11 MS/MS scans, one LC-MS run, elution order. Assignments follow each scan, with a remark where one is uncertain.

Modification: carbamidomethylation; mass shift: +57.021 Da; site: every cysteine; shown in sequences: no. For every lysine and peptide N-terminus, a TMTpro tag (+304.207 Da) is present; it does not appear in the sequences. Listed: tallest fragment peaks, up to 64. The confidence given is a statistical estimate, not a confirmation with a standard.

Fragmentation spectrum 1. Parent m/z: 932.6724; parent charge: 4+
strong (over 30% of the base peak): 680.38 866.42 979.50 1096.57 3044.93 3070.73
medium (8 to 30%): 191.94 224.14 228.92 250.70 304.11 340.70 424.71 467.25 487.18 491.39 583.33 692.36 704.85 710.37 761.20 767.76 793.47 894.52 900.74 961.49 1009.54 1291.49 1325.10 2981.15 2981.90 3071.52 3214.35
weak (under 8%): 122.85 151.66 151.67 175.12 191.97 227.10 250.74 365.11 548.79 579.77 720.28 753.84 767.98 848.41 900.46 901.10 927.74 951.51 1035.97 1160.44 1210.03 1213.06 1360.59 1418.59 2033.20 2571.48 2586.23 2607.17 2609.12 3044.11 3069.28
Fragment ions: 175.12 [y1+], 304.11 [SDT internal], 340.70 [y6++], 548.79 [y10++], 583.33 [y5+], 680.38 [y6+], 692.36 [b5-H2O+], 710.37 [b5+], 793.47 [y7+], 866.42 [b7-H3PO4+], 894.52 [y8+], 979.50 [b8-H3PO4+], 1009.54 [y9+], 1096.57 [y10+], 1213.06 [y23++]
ID: SGSSSS[Phospho]SIPESQSN[Deamidated]HSNQSDSGVSDTLPTGHIR
Confidence in the match: outside chance, 25%
Runners-up: SGSSSS[Phospho]SIPESQSNHSN[Deamidated]QSDSGVSDTLPTGHIR - outside chance, 20%; SGSSSSS[Phospho]IPESQSNHSNQSDSGVSDTLPTGHIR with an M+1 precursor - outside chance, 15%; SGSSSS[Phospho]SIPESQSNHSNQSDSGVSDTLPTGHIR with an M+1 precursor - outside chance, 10%; other - outside chance, 30%

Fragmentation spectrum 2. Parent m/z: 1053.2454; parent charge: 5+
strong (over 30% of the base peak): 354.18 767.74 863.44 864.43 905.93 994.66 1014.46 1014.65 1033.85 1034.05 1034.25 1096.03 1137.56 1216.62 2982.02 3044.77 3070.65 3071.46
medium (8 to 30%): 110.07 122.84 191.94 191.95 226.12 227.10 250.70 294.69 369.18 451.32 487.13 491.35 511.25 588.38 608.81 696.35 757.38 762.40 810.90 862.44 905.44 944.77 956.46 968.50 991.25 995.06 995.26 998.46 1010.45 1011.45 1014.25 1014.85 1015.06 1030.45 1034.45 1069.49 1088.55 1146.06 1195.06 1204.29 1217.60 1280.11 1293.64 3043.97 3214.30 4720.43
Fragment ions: 110.07 [imm H], 294.69 [y2++], 451.32 [y1+], 588.38 [y2+], 696.35 [b10++], 810.90 [b12++], 968.50 [b6+]
ID: QSGLYDGQTHQTVTNCAQDRES[Phospho]S[Phospho]PDGSYTEEQS[Phospho]QESEHK
Confidence in the match: outside chance, 15%
Runners-up: QSGLYDGQTHQTVT[Phospho]NCAQDRES[Phospho]S[Phospho]PDGSYTEEQSQESEHK - outside chance, 5%; QSGLYDGQTHQTVTNCAQDRES[Phospho]SPDGSYTEEQS[Phospho]QES[Phospho]EHK - outside chance, 5%; QSGLYDGQTHQTVT[Phospho]NCAQDRESS[Phospho]PDGSYTEEQS[Phospho]QESEHK - outside chance, 5%; other - favoured, 70%
Localization is not certain.

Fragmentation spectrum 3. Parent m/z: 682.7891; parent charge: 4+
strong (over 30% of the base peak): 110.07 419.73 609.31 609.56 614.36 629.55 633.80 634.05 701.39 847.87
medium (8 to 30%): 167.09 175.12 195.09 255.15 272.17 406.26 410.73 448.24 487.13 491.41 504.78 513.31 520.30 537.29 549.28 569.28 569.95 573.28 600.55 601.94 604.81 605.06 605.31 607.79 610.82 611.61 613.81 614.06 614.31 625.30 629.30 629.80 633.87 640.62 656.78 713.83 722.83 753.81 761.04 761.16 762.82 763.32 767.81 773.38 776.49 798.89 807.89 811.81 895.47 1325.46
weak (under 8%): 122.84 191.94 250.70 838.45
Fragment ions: 110.07 [imm H], 175.12 [y1+], 255.15 [y2-NH3+], 272.17 [y2+], 406.26 [b1+], 410.73 [y7-H2O++], 419.73 [y7++], 448.24 [y8++], 504.78 [y9++], 513.31 [y4+], 520.30 [b2+], 610.82 [y11++], 614.36 [y5+], 701.39 [y6+], 811.81 [b11-H3PO4++], 838.45 [y7+], 895.47 [y8+]
ID: TNS[Phospho]SDS[Phospho]ERS[Phospho]PDLGHSTQIPR
Confidence in the match: outside chance, 35%
Runners-up: TNS[Phospho]S[Phospho]DSERS[Phospho]PDLGHSTQIPR - outside chance, 30%; TNSS[Phospho]DS[Phospho]ERS[Phospho]PDLGHSTQIPR - outside chance, 20%; TNS[Phospho]S[Phospho]DS[Phospho]ERSPDLGHSTQIPR - outside chance, 10%
Localization is not certain.
Species: Mus musculus

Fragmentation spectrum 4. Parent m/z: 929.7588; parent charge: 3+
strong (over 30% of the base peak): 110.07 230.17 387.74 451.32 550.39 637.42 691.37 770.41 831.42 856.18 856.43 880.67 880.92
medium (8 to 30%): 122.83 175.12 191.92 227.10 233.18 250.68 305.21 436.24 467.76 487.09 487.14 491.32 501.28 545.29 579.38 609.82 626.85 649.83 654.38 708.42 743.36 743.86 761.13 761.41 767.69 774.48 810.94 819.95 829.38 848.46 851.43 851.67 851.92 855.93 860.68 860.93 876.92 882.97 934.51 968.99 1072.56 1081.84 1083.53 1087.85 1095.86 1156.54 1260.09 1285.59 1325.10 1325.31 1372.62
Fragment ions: 305.21 [tag ion], 451.32 [y1+], 467.76 [y5++], 491.32 [b2+], 579.38 [y2+], 654.38 [b3+], 708.42 [y3+], 934.51 [y5+], 1156.54 [b8+], 1285.59 [b9+], 1372.62 [b10+]
ID: SVYSGQDDESPESS[Phospho]PEEQK with an M+1 precursor
Confidence in the match: favoured, 65%
Runners-up: SVYSGQDDESPES[Phospho]SPEEQK with an M+1 precursor - outside chance, 25%
Localization is not certain.
Species: Mus musculus

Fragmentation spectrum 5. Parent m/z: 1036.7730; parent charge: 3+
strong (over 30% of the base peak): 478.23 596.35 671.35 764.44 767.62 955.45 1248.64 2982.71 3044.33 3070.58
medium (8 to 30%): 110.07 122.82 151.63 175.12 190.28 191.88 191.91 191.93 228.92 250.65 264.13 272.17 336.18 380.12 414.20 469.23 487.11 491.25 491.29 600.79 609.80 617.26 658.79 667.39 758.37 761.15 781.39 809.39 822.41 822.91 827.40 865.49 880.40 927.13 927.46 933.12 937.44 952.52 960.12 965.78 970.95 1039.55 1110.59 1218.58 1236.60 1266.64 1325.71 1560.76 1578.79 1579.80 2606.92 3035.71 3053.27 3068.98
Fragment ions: 110.07 [imm H], 175.12 [y1+], 272.17 [y2+], 336.18 [b3++], 380.12 [PTT[Phospho] internal], 414.20 [b5-H3PO4++], 478.23 [b6-H3PO4++], 596.35 [y5+], 617.26 [b8-H2O++], 667.39 [y6+], 671.35 [b3+], 758.37 [b4+], 764.44 [y7+], 827.40 [b5-H3PO4+], 865.49 [y8+], 880.40 [y17-H3PO4++], 952.52 [y9+], 955.45 [b6-H3PO4+], 1039.55 [y10+], 1110.59 [y11+], 1266.64 [y13-H3PO4+], 1578.79 [y16-H3PO4+], 1579.80 [y16-H3PO4+ isotope]
ID: NHDSS[Phospho]QPTT[Phospho]PSQSS[Phospho]ASSTPAPNLPR
Confidence in the match: uncertain, 45%
Runners-up: NHDSS[Phospho]QPT[Phospho]TPSQSS[Phospho]ASSTPAPNLPR - outside chance, 25%; NHDSS[Phospho]QPTT[Phospho]PSQS[Phospho]SASSTPAPNLPR - outside chance, 15%; NHDSS[Phospho]QPT[Phospho]TPSQS[Phospho]SASSTPAPNLPR - outside chance, 5%
Localization is not certain.
Species: Mus musculus

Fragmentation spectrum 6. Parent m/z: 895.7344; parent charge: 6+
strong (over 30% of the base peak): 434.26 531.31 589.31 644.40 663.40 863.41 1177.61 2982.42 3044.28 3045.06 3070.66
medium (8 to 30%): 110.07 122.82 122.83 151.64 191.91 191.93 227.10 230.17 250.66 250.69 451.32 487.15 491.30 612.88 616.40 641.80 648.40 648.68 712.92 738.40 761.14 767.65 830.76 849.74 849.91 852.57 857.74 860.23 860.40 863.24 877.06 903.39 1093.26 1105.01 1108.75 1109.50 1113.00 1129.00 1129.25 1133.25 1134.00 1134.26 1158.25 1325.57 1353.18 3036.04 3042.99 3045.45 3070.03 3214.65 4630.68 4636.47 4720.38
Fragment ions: 110.07 [imm H], 434.26 [b1+], 451.32 [y1+], 531.31 [b2+], 612.88 [y5++], 616.40 [a3+], 644.40 [b3+], 648.40 [y6++], 663.40 [y3+], 712.92 [y7++]
ID: EPIPEEQEM[Oxidation]DFRPVEEGEERS[Phospho]DS[Phospho]DS[Phospho]SHNEEAKEPDK
Confidence in the match: outside chance, 10%
Runners-up: EPIPEEQEM[Oxidation]DFRPVEEGEERSDS[Phospho]DS[Phospho]S[Phospho]HNEEAKEPDK - outside chance, 10%; EPIPEEQEM[Oxidation]DFRPVEEGEERS[Phospho]DS[Phospho]DSS[Phospho]HNEEAKEPDK - outside chance, 10%; EPIPEEQEM[Oxidation]DFRPVEEGEERS[Phospho]DSDS[Phospho]S[Phospho]HNEEAKEPDK - outside chance, 10%; other - uncertain, 60%
Localization is not certain.

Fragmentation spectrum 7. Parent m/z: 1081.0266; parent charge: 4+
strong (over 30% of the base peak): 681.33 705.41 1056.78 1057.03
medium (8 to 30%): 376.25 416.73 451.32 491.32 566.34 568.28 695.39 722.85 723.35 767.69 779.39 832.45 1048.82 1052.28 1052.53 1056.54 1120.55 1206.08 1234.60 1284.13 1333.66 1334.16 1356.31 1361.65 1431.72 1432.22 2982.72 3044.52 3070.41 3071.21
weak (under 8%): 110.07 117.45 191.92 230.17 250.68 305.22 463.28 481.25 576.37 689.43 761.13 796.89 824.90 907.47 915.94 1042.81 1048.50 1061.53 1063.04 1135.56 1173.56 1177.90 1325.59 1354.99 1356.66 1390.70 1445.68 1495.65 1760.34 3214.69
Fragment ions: 110.07 [imm H], 305.22 [tag ion], 376.25 [b1+], 416.73 [y4++], 451.32 [y1+], 463.28 [b2+], 481.25 [y5++], 566.34 [y2+], 568.28 [y7++], 576.37 [b3+], 681.33 [y9++], 695.39 [y3+], 705.41 [b4+], 722.85 [y10-H3PO4++], 723.35 [y10-H3PO4++ isotope], 779.39 [y11-H3PO4++], 832.45 [y4+], 1056.54 [p-H3PO4++++], 1056.78 [p-H3PO4++++ isotope], 1057.03 [p-H3PO4++++ 2nd isotope], 1063.04 [b16++], 1120.55 [b17++], 1135.56 [y7+], 1206.08 [b19++], 1234.60 [b20++], 1284.13 [b21++], 1333.66 [b22++], 1334.16 [b22++ isotope], 1361.65 [y9+], 1431.72 [b24-H3PO4++], 1432.22 [b24-H3PO4++ isotope]
ID: ASIEPPEEEEEERPVVN[Deamidated]GNGVVIT[Phospho]PESSEHEDK
Confidence in the match: favoured, 75%
Runners-up: ASIEPPEEEEEERPVVNGN[Deamidated]GVVIT[Phospho]PESSEHEDK - outside chance, 15%

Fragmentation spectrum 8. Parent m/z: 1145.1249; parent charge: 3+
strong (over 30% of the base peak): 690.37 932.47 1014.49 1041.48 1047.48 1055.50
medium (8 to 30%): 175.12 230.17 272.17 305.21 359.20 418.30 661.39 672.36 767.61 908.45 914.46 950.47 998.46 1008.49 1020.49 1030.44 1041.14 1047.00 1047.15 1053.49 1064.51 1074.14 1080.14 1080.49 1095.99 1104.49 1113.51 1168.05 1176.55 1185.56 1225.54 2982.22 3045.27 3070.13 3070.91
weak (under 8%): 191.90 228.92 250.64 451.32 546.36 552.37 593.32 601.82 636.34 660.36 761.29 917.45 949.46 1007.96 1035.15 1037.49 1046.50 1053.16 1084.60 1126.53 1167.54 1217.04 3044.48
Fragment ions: 175.12 [y1+], 272.17 [y2+], 305.21 [tag ion], 359.20 [y3+], 418.30 [b1+], 546.36 [b2+], 593.32 [y5+], 601.82 [y11-H3PO4++], 661.39 [b3+], 672.36 [y6-H2O+], 690.37 [y6+], 932.47 [b6-H3PO4+], 1030.44 [b6+]
ID: LQDS[Phospho]SDPDT[Phospho]GS[Phospho]EEEVSSRLS[Phospho]PPHSPR
Confidence in the match: outside chance, 20%
Runners-up: LQDSS[Phospho]DPDT[Phospho]GS[Phospho]EEEVSSRLS[Phospho]PPHSPR - outside chance, 15%; LQDS[Phospho]SDPDTGS[Phospho]EEEVSS[Phospho]RLS[Phospho]PPHSPR - outside chance, 5%; LQDS[Phospho]SDPDTGSEEEVS[Phospho]S[Phospho]RLS[Phospho]PPHSPR - outside chance, 5%; other - uncertain, 55%
Localization is not certain.

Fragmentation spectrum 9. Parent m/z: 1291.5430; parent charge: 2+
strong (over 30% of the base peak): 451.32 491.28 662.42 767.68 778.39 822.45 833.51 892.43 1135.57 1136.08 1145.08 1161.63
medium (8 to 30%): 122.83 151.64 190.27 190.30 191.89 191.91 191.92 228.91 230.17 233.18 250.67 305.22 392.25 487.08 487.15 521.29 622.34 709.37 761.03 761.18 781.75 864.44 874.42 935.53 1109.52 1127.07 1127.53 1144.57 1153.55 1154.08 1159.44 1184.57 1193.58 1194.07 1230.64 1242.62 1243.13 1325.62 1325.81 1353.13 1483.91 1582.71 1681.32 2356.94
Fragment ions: 305.22 [tag ion], 392.25 [b1+], 451.32 [y1+], 521.29 [b2+], 622.34 [b3+], 662.42 [y3+], 709.37 [b4+], 778.39 [b5-H3PO4+], 822.45 [y4+], 892.43 [b6-H3PO4+], 935.53 [y5+], 1161.63 [y7+]
ID: SETSS[Phospho]NPS[Phospho]S[Phospho]PEICPNK
Confidence in the match: probable, 95%
Runners-up: n/a
Precursor mass error: +0.3 ppm
Cleavages seen: 9 of 15
Species: Mus musculus

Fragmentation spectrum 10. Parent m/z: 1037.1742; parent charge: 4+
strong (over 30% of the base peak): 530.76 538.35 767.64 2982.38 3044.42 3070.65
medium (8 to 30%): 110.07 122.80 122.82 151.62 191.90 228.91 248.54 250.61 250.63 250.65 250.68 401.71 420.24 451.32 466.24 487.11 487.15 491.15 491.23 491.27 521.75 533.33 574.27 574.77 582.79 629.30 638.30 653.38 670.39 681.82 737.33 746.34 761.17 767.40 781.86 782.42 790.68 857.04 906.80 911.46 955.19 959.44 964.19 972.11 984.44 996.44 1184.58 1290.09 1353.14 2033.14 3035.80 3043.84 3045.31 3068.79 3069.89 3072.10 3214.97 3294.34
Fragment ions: 110.07 [imm H], 420.24 [b1+], 451.32 [y1+], 466.24 [b5++], 521.75 [b6-H2O++], 530.76 [b6++], 533.33 [b2+], 538.35 [y2+], 574.27 [b7++], 629.30 [b8-H2O++], 638.30 [b8++], 653.38 [y3+], 670.39 [b3+], 681.82 [b9++], 737.33 [b10-H2O++], 746.34 [b10++], 781.86 [b11++], 782.42 [y4+], 1184.58 [y8-H3PO4+]
ID: DLHCTESQSEASTEEGHDS[Phospho]LS[Phospho]VGS[Phospho]FEEDSK
Confidence in the match: outside chance, 25%
Runners-up: DLHCTESQSEAS[Phospho]TEEGHDS[Phospho]LSVGS[Phospho]FEEDSK - outside chance, 15%; DLHCTESQSEAS[Phospho]TEEGHDSLS[Phospho]VGS[Phospho]FEEDSK - outside chance, 15%; DLHCTESQSEAST[Phospho]EEGHDS[Phospho]LSVGS[Phospho]FEEDSK - outside chance, 15%; other - outside chance, 30%
Localization is not certain.

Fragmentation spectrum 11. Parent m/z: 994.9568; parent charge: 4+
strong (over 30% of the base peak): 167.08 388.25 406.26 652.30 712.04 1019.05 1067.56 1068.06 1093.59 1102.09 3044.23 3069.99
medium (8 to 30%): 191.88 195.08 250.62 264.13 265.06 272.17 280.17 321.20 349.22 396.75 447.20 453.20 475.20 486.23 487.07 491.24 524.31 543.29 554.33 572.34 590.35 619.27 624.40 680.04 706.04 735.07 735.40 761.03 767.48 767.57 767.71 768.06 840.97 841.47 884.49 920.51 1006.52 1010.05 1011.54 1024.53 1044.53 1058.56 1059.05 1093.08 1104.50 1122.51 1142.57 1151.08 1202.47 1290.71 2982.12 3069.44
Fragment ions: 272.17 [y2+], 396.75 [y7++], 453.20 [PPEE internal], 475.20 [PS[Phospho]PL internal], 486.23 [b1+], 524.31 [y10++], 624.40 [y5+], 652.30 [b3-H3PO4+], 840.97 [y16++], 841.47 [y16++ isotope], 884.49 [y17++], 1010.05 [y20-H2O++], 1019.05 [y20++], 1102.09 [y22-H3PO4++], 1104.50 [b7-H3PO4+], 1142.57 [y22-NH3++], 1151.08 [y22++], 1202.47 [b7+]
ID: T[Phospho]PS[Phospho]PPEEPS[Phospho]PLPS[Phospho]PTASPNHTLAPASPAPVRPR
Confidence in the match: favoured, 70%
Runners-up: T[Phospho]PS[Phospho]PPEEPS[Phospho]PLPSPT[Phospho]ASPNHTLAPASPAPVRPR - outside chance, 10%; T[Phospho]PS[Phospho]PPEEPS[Phospho]PLPSPTAS[Phospho]PNHTLAPASPAPVRPR - outside chance, 5%; other - outside chance, 15%
Localization is not certain.

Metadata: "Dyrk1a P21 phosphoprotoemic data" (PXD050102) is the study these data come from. The sample analysed here came from Mus musculus. Sample details: material: whole brain; time: postnatal day 21; extract: phosphopeptide immunoaffinity enrichment. Digestion: trypsin. Tandem mass spectra were obtained on Orbitrap Fusion by means of HCD fragmentation.